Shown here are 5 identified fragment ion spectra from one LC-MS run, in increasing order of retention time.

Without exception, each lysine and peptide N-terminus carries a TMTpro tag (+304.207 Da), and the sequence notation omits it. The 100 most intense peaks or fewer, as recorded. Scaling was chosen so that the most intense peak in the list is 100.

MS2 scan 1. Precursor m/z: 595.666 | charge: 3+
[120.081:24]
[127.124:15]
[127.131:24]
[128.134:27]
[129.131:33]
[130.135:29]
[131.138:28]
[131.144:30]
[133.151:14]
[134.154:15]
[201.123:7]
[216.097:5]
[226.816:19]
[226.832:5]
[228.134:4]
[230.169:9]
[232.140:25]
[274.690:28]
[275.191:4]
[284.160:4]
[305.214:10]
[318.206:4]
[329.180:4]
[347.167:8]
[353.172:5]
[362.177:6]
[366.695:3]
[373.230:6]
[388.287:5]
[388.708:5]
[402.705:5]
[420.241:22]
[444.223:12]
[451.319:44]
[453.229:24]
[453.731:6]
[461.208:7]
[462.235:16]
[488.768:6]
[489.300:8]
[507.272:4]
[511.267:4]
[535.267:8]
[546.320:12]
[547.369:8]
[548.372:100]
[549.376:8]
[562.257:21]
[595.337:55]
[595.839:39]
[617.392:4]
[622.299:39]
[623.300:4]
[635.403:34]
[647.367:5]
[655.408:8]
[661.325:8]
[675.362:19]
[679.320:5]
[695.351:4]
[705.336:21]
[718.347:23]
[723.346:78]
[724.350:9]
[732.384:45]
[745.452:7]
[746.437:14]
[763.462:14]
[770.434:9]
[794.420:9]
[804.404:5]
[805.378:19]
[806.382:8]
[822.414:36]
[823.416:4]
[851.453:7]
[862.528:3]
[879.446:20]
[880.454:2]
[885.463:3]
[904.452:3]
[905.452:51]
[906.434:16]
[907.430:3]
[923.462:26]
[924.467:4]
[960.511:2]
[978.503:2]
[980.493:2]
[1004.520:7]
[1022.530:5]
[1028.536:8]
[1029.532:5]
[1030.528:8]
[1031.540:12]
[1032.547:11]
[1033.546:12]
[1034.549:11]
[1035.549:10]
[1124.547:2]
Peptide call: DSDTVTVQSPK
Probability correct: 99%
Mods: only the fixed ones; Molecular formula: C64[13C]14H131N15[15N]4O27; Calculated monoisotopic mass: 1783.9813 Da; Residues whose order the peaks leave open: none
Labelled peaks: reporter 127.124, reporter 127.131, reporter 128.134, reporter 129.131, reporter 130.135, reporter 131.138, reporter 131.144, reporter 133.151, reporter 134.154, TV internal 201.123, QS internal 216.097, VQ internal 228.134, y2++ 274.690, y2++ 13C 275.191, tag ion 305.214, y3++ 318.206, TVQ internal 329.180, y4-H2O++ 373.230, b1 420.241, y1 451.319, b2 507.272, y2 548.372, y2 13C 549.376, y3-H2O 617.392, b3 622.299, b3 13C 623.300, y3 635.403, a4 695.351, b4-H2O 705.336, b4 723.346, b4 13C 724.350, y4-H2O 745.452, y4-NH3 746.437, y4 763.462, a5 794.420, b5-H2O 804.404, b5 822.414, b5 13C 823.416, y5 862.528, b6-H2O 905.452, b6 923.462, b6 13C 924.467, b7-H2O 1004.520, b7 1022.530

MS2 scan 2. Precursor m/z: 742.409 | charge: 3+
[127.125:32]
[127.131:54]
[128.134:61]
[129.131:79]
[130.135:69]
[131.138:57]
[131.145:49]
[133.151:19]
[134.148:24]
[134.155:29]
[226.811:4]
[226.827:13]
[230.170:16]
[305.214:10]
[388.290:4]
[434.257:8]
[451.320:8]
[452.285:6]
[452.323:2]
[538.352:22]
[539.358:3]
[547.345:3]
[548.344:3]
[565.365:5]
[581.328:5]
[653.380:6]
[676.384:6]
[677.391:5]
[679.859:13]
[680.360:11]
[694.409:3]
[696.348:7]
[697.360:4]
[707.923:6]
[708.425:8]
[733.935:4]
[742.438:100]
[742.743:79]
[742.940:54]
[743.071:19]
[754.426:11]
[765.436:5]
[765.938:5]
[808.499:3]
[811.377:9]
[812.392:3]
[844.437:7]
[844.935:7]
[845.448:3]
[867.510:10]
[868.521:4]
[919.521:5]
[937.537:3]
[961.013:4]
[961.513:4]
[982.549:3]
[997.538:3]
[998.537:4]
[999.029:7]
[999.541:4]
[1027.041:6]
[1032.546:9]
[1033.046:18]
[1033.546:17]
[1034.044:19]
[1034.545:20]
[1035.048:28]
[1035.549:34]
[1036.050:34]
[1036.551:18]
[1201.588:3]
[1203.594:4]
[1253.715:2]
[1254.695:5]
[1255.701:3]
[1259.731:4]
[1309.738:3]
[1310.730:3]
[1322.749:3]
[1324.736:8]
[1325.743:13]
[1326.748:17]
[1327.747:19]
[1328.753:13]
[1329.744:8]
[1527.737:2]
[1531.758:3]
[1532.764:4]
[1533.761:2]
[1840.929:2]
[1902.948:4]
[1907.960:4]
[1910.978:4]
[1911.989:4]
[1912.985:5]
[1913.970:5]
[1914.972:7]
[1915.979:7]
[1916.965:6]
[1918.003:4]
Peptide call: FEDDKDITDSK
Probability correct: 99%
Mods: only the fixed ones; Molecular formula: C79[13C]21H160N16[15N]6O33; Calculated monoisotopic mass: 2224.2045 Da; Residues whose order the peaks leave open: none
Labelled peaks: reporter 127.125, reporter 127.131, reporter 128.134, reporter 129.131, reporter 130.135, reporter 131.138, reporter 131.145, reporter 133.151, reporter 134.148, reporter 134.155, tag ion 305.214, y5++ 434.257, y1 451.320, b1 452.285, y1 13C 452.323, y2 538.352, y2 13C 539.358, b2 581.328, y3 653.380, b6++ 679.859, b6++ 13C 680.360, b3 696.348, y7++ 707.923, y7++ 13C 708.425, y4 754.426, y8++ 765.436, y8++ 13C 765.938, b4 811.377, b9++ 844.437, b9++ 13C 844.935, y5 867.510, y5 13C 868.521, y6 982.549

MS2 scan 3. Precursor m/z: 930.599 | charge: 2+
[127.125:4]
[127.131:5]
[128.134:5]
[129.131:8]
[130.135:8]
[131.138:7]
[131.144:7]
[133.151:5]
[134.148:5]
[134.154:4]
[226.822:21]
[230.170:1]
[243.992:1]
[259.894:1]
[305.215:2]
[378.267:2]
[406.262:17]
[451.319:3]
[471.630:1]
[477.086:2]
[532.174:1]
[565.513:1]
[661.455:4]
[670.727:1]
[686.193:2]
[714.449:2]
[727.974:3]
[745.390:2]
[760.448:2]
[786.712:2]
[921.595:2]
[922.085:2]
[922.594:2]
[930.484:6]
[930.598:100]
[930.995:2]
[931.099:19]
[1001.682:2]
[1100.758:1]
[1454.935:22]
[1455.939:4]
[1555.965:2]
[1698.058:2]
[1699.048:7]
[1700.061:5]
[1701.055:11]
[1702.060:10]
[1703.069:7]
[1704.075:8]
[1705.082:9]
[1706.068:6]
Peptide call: TPGSIVAIRPIK
Probability correct: 90%
Mods: only the fixed ones; Molecular formula: C73[13C]14H152N18[15N]4O21; Calculated monoisotopic mass: 1859.1853 Da; Residues whose order the peaks leave open: P2-I5, A7-R9, P10-I11
Labelled peaks: reporter 127.125, reporter 127.131, reporter 128.134, reporter 129.131, reporter 130.135, reporter 131.138, reporter 131.144, reporter 133.151, reporter 134.148, reporter 134.154, tag ion 305.215, a1 378.267, b1 406.262, y1 451.319, y3 661.455, y11++ 727.974, b5 760.448, parent-H2O++ 921.595, parent-NH3++ 922.085, parent-NH3++ 13C 922.594, parent++ 930.598, parent++ 13C 931.099, y6 1001.682, y7 1100.758, y11 1454.935, y11 13C 1455.939

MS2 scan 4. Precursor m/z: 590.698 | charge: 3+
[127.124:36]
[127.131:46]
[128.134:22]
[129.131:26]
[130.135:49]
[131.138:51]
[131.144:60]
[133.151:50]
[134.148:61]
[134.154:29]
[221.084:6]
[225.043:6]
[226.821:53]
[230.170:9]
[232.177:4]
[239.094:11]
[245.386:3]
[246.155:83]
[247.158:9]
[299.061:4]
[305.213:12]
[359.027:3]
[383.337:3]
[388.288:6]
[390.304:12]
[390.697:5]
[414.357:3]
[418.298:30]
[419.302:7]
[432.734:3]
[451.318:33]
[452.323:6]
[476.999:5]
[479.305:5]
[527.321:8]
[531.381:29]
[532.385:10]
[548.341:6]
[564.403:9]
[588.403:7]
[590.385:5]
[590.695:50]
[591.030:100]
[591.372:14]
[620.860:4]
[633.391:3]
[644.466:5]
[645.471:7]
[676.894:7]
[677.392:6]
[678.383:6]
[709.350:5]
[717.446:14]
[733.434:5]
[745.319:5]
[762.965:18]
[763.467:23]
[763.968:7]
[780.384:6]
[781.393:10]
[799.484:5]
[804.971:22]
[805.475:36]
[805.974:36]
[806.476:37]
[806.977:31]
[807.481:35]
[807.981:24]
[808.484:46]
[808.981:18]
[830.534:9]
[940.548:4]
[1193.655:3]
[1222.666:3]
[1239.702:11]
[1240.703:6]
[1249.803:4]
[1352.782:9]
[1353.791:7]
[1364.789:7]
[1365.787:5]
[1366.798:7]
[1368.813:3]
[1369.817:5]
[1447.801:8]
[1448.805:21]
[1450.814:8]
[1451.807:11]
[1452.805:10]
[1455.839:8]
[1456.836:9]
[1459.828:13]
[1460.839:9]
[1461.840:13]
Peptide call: LIGEIFKDAR
Probability correct: 99%
Mods: only the fixed ones; Molecular formula: C69[13C]14H138N16[15N]4O21; Calculated monoisotopic mass: 1769.0697 Da; Residues whose order the peaks leave open: F6-D8, A9-R10
Labelled peaks: reporter 127.124, reporter 127.131, reporter 128.134, reporter 129.131, reporter 130.135, reporter 131.138, reporter 131.144, reporter 133.151, reporter 134.148, reporter 134.154, y2 246.155, y2 13C 247.158, tag ion 305.213, a1 390.304, b1 418.298, b1 13C 419.302, y6++ 527.321, b2 531.381, b2 13C 532.385, b3 588.403, parent+++ 590.695, parent+++ 13C 591.030, y9++ 676.894, y9++ 13C 677.392, b4 717.446, b8++ 762.965, b8++ 13C 763.467, b8++ 13C2 763.968, IFKD internal 808.484, b5 830.534, y5 940.548, y8-NH3 1222.666, y8 1239.702, y8 13C 1240.703, y9 1352.782, y9 13C 1353.791

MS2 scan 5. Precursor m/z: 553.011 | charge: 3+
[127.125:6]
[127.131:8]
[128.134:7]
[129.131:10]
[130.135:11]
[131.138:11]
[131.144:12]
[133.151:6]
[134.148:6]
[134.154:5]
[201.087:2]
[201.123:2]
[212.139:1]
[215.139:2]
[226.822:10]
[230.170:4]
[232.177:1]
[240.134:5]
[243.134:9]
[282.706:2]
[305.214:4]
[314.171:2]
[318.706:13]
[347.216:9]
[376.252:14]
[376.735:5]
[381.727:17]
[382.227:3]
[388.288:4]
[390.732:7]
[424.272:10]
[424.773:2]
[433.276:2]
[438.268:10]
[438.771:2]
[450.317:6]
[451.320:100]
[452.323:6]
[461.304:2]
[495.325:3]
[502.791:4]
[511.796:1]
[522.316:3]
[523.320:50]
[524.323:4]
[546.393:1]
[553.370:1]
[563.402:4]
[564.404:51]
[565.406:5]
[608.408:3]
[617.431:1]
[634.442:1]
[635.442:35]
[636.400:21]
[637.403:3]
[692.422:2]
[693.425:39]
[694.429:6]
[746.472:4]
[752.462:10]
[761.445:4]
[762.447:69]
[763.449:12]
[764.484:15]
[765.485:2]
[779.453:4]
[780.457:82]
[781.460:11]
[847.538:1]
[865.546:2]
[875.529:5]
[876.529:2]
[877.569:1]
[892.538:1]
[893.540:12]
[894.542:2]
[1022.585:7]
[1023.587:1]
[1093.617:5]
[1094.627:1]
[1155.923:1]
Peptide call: AFLGSLEALK
Probability correct: 99%
Mods: only the fixed ones; Molecular formula: C65[13C]14H131N13[15N]4O20; Calculated monoisotopic mass: 1656.0107 Da; Residues whose order the peaks leave open: none
Labelled peaks: reporter 127.125, reporter 127.131, reporter 128.134, reporter 129.131, reporter 130.135, reporter 131.138, reporter 131.144, reporter 133.151, reporter 134.148, reporter 134.154, EA internal 201.087, SL internal 201.123, LE-CO internal 215.139, LE internal 243.134, y2++ 282.706, tag ion 305.214, LEA internal 314.171, b1 376.252, y1 451.320, y1 13C 452.323, a2 495.325, b2 523.320, b2 13C 524.323, y2-H2O 546.393, y2 564.404, y2 13C 565.406, a3 608.408, y3-H2O 617.431, y3 635.442, b3 636.400, b3 13C 637.403, b4 693.425, b4 13C 694.429, y4-H2O 746.472, a5 752.462, b5-H2O 762.447, b5-H2O 13C 763.449, y4 764.484, y4 13C 765.485, b5 780.457, b5 13C 781.460, a6 865.546, b6-H2O 875.529, b6-H2O 13C 876.529, y5 877.569, b6 893.540, b6 13C 894.542, b7 1022.585, b7 13C 1023.587, b8 1093.617, b8 13C 1094.627

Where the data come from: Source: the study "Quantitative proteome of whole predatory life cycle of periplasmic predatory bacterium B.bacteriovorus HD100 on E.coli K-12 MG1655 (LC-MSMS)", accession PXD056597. The sample is from Bdellovibrio bacteriovorus HD100. The sample: strain: HD100 and K-12 MG1655; material: cell pellet; genotype: wild type; medium: Ca/HEPES buffer. The digest was prepared with trypsin. Instrument used: Orbitrap Fusion Lumos.